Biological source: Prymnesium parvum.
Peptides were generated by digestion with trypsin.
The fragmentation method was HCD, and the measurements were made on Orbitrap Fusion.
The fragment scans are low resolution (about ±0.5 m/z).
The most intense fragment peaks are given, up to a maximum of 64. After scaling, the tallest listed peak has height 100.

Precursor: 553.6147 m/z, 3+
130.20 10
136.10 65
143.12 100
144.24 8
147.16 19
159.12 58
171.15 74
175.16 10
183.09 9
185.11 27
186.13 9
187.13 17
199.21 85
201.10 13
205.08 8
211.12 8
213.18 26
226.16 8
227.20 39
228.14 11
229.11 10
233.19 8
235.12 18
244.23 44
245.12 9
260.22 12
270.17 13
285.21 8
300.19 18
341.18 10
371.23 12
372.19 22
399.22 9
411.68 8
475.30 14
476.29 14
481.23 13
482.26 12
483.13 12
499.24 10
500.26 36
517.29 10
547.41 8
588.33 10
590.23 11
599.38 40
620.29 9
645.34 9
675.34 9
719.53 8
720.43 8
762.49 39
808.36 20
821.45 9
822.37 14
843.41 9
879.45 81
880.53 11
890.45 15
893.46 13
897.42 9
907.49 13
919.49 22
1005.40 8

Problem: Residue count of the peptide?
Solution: It has 17 residues.

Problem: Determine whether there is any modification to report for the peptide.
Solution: None to report.

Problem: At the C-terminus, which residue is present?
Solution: Lysine, symbol K.

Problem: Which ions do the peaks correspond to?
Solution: Y immonium = 136.10; a(2) = 143.12; y(1) = 147.16; b(2) = 171.15; y(2)-18 = 226.16; y(2)-17 = 227.20; y(2) = 244.23; b(3) = 300.19; a(4) = 371.23; y(4) = 372.19; b(4) = 399.22; b(5) or y(5) = 500.26; y(6) = 599.38; y(7) = 762.49; b(10)-18 = 879.45; b(10)-18 isotope = 880.53; y(9) = 890.45; b(10) = 897.42; y(10) = 1005.40

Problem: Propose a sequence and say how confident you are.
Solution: AVEVTGPDGAYVQGAPK
Confidence: near certain, 99%

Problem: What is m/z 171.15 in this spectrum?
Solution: The signal at m/z 171.15 corresponds to b(2), namely the first 2 residues (AV), charge 1+.

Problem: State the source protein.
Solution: CSD domain-containing protein (AB1Y20_012360, A0AB34IQR9), residues 151 to 167.